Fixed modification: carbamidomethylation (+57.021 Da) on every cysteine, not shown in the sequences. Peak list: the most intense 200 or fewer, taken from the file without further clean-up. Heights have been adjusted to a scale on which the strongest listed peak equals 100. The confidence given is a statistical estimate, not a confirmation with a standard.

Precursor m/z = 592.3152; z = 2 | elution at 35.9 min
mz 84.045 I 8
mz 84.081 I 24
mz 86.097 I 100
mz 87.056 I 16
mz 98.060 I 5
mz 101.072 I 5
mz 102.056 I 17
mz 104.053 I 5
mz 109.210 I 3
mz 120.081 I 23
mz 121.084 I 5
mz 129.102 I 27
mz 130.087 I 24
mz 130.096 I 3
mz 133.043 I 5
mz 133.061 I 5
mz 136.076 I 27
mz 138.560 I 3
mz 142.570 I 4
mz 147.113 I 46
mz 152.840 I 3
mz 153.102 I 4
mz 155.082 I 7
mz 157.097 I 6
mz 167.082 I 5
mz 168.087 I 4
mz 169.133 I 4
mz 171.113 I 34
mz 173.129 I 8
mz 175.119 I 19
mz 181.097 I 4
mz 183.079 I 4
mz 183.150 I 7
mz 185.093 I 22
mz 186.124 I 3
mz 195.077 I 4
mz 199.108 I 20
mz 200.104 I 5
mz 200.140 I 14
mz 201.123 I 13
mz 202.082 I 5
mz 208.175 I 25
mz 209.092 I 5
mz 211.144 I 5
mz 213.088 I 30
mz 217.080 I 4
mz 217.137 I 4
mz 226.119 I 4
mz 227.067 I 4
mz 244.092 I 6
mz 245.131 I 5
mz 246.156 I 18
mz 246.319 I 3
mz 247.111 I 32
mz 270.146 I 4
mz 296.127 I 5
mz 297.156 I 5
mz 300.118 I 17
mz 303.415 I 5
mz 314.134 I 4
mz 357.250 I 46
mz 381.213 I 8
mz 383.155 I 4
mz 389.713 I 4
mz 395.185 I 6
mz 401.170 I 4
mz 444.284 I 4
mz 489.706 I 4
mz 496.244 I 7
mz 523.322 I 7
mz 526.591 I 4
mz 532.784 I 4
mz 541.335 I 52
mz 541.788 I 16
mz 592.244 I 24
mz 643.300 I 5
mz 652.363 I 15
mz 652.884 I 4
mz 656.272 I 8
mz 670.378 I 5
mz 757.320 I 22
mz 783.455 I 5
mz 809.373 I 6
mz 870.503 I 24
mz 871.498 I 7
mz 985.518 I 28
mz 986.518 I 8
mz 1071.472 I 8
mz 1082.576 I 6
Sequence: TPDSLEPSPLK
Match probability: 99%
Modifications: none | Molecular formula: C52H86N12O19 | Explained intensity: 62% | Protein: Ankyrin 2 (ANK2, A0ABI7Y0V4) | Protein's organism: Felis catus | Observed mass: 1182.616 Da | Order taken from the database: P9-L10
Matched peaks:
mz,ion
147.113,y1
357.250,y3
444.284,y4
541.335,y5
670.378,y6
783.455,y7
870.503,y8
985.518,y9
1082.576,y10
541.788,y10²⁺
199.108,b2
314.134,b3
401.170,b4
643.300,b6
129.102,y1-H2O
130.087,y1-NH3
523.322,y5-H2O
652.363,y6-H2O
532.784,y10-H2O²⁺
181.097,b2-H2O
296.127,b3-H2O
383.155,b4-H2O
496.244,b5-H2O
809.373,b8-H2O
171.113,a2
157.097,internal PS-CO
167.082,internal PS-H2O
173.129,internal SL-CO
183.150,internal PL-CO
185.093,internal PS
201.123,internal SL
211.144,internal PL
213.088,internal PD
300.118,internal PDS
84.045,Imm-E-H2O
84.081,Imm-K-NH3
86.097,Imm-L/I
102.056,Imm-E
986.518,y9 13C

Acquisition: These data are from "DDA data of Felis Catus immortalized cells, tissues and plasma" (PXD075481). Taxonomy: Felis catus. Experimental condition: material: brain tissue; health: healthy. The digestion used trypsin. How were the spectra acquired? On Q Exactive HF, using HCD.